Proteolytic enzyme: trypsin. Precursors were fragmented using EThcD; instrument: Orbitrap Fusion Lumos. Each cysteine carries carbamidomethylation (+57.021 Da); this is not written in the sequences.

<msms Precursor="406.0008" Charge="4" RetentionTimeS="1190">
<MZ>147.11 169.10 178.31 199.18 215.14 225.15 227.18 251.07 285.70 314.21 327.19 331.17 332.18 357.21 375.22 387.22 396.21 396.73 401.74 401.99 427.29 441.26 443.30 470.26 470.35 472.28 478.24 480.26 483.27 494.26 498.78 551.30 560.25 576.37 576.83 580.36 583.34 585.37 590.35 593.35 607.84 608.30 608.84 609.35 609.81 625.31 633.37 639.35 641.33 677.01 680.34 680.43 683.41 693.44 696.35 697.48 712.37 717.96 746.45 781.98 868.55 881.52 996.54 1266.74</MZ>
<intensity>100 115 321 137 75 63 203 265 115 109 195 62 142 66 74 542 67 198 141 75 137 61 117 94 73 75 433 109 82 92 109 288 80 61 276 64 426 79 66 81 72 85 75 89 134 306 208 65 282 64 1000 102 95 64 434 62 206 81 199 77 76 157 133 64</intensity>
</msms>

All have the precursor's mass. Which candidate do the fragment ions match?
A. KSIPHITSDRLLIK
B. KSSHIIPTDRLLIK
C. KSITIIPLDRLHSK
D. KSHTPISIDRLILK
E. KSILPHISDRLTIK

KSIPHITSDRLLIK, listed as A. Totals of matched b, y, c and z ions: 13 for A, 10 for B, 2 for C, 11 for D and 4 for E.

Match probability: 0.99
Identified fragments: {"576.83": "c10 2+", "633.37": "c11 2+", "746.45": "c13 2+", "881.52": "c8", "401.74": "p-NH3 4+", "996.54": "c9", "443.30": "c4", "498.78": "c9 2+", "147.11": "y1", "401.99": "p-NH3 4+ isotope", "470.35": "z4", "590.35": "z10 2+", "693.44": "c6", "580.36": "c5", "441.26": "c8 2+"}